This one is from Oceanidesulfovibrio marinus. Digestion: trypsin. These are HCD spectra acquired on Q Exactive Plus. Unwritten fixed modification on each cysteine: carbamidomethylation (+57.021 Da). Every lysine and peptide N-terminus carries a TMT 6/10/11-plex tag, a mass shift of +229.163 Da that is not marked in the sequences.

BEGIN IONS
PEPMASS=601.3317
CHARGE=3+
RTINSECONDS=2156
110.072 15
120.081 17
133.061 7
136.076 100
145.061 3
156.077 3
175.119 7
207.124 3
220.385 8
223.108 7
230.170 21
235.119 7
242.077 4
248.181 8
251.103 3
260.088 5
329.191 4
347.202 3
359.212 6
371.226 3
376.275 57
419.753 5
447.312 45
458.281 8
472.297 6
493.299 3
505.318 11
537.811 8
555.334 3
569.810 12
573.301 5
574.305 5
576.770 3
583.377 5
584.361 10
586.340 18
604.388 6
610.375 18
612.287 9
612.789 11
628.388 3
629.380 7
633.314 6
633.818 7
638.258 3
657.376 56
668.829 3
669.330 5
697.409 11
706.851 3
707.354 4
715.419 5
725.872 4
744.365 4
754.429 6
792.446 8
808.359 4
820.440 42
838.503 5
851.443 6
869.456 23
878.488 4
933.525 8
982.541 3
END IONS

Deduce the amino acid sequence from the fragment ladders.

The precursor has m/z 601.3317 and charge 3+, which gives a neutral mass of 1800.973 Da.

y ions, from the C-terminus, starting at water plus a proton (19.018):
y1 376.275: +357.257 = K(+229.16)
y2 447.312: +71.037 = A
y3 610.375: +163.063 = Y
y4 697.409: +87.034 = S
y5 754.429: +57.020 = G
y6 869.456: +115.027 = maybe D
y7 982.541: +113.085 = L/I
From the last y ion to the intact peptide (MH+): 819.44 = an unresolved gap

Starting from a proton (1.007), the b series reads from the N-terminus:
b1 359.212: +358.205 = E with the terminal +229.16
b2 472.297: +113.085 = L/I
b3 586.340: +114.043 = N
b4 657.376: +71.036 = A
b5 820.440: +163.064 = Y
b6 933.525: +113.085 = L/I

Putting the steps together: ELNAYL<115.027>GSYAK. This is not a full sequence. Mass does not tell L from I, so L stands for either.

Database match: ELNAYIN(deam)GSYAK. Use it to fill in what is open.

115.027: N(deam), 115.027 by calculation
Calculated mass 1800.966 Da; observed 1800.973 Da.

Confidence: 99%
Ions assigned: 376.28 y(1) +K, 447.31 y(2) +A, 610.38 y(3) +Y, 697.41 y(4) +S, 754.43 y(5) +G, 869.46 y(6) +N(deam), 982.54 y(7) +I, 573.30 y(8)++ +Y, 359.21 b(1) +E, 472.30 b(2) +L, 586.34 b(3) +N, 657.38 b(4) +A, 820.44 b(5) +Y, 933.53 b(6) +I, 851.44 y(6)-H2O, 629.38 a(4), 792.45 a(5), 145.06 internal GS, 223.11 internal SY-CO, 242.08 internal N(deam)GS-H2O, 251.10 internal SY, 260.09 internal N(deam)GS, 136.08 imm Y, 230.17 whole tag